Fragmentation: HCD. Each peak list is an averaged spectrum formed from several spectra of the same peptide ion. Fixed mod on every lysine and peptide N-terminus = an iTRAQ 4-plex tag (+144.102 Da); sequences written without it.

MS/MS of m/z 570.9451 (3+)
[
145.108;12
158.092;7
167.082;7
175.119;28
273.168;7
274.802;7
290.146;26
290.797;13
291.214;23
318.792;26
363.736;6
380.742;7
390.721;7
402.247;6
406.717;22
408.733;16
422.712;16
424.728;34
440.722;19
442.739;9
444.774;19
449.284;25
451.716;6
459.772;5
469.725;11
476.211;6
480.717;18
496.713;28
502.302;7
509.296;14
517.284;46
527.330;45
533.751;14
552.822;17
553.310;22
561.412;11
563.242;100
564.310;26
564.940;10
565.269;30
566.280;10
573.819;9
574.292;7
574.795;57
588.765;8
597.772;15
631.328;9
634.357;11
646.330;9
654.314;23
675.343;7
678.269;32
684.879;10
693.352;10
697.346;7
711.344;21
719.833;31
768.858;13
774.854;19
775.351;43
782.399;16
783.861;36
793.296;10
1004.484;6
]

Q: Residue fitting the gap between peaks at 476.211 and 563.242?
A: A residue mass of 87.032, that of serine (S), matches the observed gap of 87.031.

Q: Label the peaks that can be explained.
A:
* 563.242 = y5
* 574.795 = b7 2+
* 678.269 = y6
* 719.833 = y11 2+
* 565.269 = precursor-NH3 3+
* 175.119 = y1
* 290.146 = y2
* 654.314 = y10 2+
* 711.344 = b10 2+
* 597.772 = y9 2+
* 768.858 = b11 2+
* 145.108 = intact tag
* 793.296 = y7
* 566.280 = b7-NH3 2+
* 564.940 = precursor-H2O 3+
* 646.330 = b4
* 588.765 = y9-H2O 2+
* 158.092 = y1-NH3
* 273.168 = b1
* 402.247 = internal EK
* 476.211 = y4
* 459.772 = b5 2+

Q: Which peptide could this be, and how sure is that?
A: QMIEKDDSGEDR, probability 0.99

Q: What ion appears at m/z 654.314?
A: The ion at m/z 654.314 is y10 2+, corresponding to the last 10 residues (IEKDDSGEDR), charge 2+.

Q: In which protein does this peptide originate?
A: Uncharacterized protein PFC0810c (PFC0810c, O77374), residues 819 to 830.

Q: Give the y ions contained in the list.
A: y1, y2, y4, y5, y6, y7, y9, y10 and y11.